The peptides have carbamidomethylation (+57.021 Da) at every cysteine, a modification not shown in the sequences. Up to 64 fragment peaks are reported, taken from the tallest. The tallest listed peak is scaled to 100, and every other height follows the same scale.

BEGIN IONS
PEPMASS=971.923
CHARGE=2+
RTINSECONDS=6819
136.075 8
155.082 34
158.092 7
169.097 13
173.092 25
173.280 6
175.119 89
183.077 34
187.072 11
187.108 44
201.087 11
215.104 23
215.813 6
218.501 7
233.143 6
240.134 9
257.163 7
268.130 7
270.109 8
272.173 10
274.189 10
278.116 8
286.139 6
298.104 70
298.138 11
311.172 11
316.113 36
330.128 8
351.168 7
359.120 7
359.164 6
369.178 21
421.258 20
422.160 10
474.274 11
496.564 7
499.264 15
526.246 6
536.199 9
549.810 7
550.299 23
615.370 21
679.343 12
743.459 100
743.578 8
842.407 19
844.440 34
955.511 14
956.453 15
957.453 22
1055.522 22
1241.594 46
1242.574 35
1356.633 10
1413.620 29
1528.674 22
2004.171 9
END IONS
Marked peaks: 175.119 is y1, 274.189 is y2, 421.258 is y3, 550.299 is y4, 679.343 is y5, 842.407 is y6, 956.453 is y7, 1055.522 is y8, 1241.594 is y10, 1356.633 is y11, 1413.620 is y12, 1528.674 is y13, 201.087 is b2, 316.113 is b3, 158.092 is y1-NH3, 257.163 is y2-NH3, 183.077 is b2-H2O, 298.104 is b3-H2O, 173.092 is a2, 187.072 is AD internal, 187.108 is DV-CO internal, 215.104 is DV internal, 278.116 is NY internal, 286.139 is ADV internal, 330.128 is DVD internal, 359.120 is GDGQ(deam) internal, 422.160 is YEE internal, 536.199 is NYEE internal, 136.075 is Y immonium
Proposed peptide: EADVDGDGQ(deam)VNYEEFVR
How sure: secure
Modifications: deamidation on Q9
Elemental formula: C82H119N21O34
Matched intensity: 59%
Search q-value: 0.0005
From protein: Calmodulin (P04352)
Location: 131-147
Protein's organism: Chlamydomonas reinhardtii
Precursor neutral mass: 1941.831 Da
Residues the ladder does not order: E1-A2, G8-Q9

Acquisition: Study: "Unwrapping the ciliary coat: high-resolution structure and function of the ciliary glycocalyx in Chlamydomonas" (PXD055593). This one is from Chlamydomonas reinhardtii. Sample details: strain: M32; genotype: wild type; material: isolated cilia. For digestion, trypsin was used. Measured on Q Exactive HF (HCD).